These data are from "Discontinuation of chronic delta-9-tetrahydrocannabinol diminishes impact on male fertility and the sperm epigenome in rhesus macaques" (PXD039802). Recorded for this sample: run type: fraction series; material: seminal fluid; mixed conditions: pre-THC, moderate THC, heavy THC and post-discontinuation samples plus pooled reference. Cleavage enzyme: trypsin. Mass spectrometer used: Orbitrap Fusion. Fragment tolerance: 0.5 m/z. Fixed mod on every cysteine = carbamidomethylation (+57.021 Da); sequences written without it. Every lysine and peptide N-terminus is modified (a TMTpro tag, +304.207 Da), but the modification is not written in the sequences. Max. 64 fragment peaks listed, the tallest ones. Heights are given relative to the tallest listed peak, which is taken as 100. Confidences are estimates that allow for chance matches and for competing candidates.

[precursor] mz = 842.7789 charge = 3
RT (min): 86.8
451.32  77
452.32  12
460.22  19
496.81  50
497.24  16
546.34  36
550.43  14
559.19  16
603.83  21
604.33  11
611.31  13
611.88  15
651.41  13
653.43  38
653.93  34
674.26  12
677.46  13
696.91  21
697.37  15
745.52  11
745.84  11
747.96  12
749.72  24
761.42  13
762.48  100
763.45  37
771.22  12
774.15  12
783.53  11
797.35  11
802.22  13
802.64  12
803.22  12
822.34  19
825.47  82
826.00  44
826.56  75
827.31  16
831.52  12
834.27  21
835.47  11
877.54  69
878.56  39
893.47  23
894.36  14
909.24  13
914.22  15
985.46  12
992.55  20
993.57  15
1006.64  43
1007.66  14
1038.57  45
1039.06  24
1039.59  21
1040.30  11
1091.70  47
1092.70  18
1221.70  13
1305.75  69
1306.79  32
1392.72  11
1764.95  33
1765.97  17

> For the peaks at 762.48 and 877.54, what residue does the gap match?
The observed gap, 115.06, agrees with the residue mass of aspartate (D), 115.03.

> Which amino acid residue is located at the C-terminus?
The residue is lysine (K).

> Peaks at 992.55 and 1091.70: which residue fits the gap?
Subtraction gives 99.15, which matches the residue mass of valine (V) (99.07).

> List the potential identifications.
{"EVTCVVVDVSQEDPDVK": "99%"}

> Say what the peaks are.
y1 = 451.32, y2 = 550.43, y4 = 762.48, y5 = 877.54, y6 = 1006.64, y8 = 1221.70, y8^2 = 611.31, b5 = 893.47, b6 = 992.55, b6^2 = 496.81, b7 = 1091.70, b7^2 = 546.34, b8^2 = 603.83, b9 = 1305.75, b9^2 = 653.43, b10 = 1392.72, b10^2 = 696.91, b12^2 = 825.47, b13 = 1764.95, b16^2 = 1038.57, y4-17 = 745.52, y1 13C = 452.32, y4 13C = 763.45, y5 13C = 878.56, b5 13C = 894.36, b6 13C = 993.57, y6 13C = 1007.66, b7 13C = 1092.70, b9 13C = 1306.79, b13 13C = 1765.97

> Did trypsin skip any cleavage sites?
Zero.

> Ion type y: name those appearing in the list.
y1, y2, y4, y5, y6 and y8.